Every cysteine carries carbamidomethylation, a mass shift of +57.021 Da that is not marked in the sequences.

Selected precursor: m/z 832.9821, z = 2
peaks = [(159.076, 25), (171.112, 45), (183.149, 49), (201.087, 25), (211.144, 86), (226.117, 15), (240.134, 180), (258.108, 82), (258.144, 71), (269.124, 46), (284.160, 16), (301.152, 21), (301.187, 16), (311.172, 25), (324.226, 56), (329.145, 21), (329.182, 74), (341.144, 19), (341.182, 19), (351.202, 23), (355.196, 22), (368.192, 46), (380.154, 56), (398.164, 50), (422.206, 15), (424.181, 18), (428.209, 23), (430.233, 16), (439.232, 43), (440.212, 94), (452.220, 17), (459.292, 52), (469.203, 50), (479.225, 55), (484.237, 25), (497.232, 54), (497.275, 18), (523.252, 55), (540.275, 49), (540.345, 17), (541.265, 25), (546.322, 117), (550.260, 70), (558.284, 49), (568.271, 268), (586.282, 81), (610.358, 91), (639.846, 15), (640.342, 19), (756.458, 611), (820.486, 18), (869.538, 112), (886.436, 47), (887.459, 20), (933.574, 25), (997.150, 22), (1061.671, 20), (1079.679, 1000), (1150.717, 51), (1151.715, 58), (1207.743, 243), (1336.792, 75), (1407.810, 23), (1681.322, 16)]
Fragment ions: 459.292 y4; 546.322 y5; 756.458 y7; 869.538 y8; 1079.679 y10; 540.345 y10++; 1150.717 y11; 1207.743 y12; 1336.792 y13; 1407.810 y14; 159.076 b2; 258.144 b3; 329.182 b4; 586.282 b7; 1061.671 y10-H2O; 240.134 b3-H2O; 311.172 b4-H2O; 440.212 b5-H2O; 497.232 b6-H2O; 568.271 b7-H2O; 301.187 a4; 558.284 a7; 171.112 int VA; 183.149 int PI-CO; 201.087 int AE; 211.144 int PI; 226.117 int GAP; 258.108 int AEG; 324.226 int PII; 329.145 int AEGA; 497.275 int PISAQ; 610.358 int PISAQL; 1151.715 y11 iso1
Sequence: GTVAEGAPIIPISAQLK
Confidence in the match: very strong, 99%
Modifications: none
Elemental formula: C75H129N19O23
Calculated mass: 1663.9509 Da
Observed mass: 1663.950 Da
Order not shown by the fragments: G1-T2, P8-I9, P11-I12, A14-K17

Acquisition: The sample is from Homo sapiens. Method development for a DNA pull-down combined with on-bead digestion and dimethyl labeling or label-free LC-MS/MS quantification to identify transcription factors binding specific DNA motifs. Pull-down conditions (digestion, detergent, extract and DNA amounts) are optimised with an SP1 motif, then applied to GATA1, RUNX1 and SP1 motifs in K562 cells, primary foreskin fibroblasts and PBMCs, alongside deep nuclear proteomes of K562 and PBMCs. Recorded for this sample: strain: K562; treatment: none (nuclear proteome); extract: nuclear extract, FASP digest; method: label-free, SAX fractionation; fraction: SAX pH 11. Tandem mass spectra were obtained by HCD.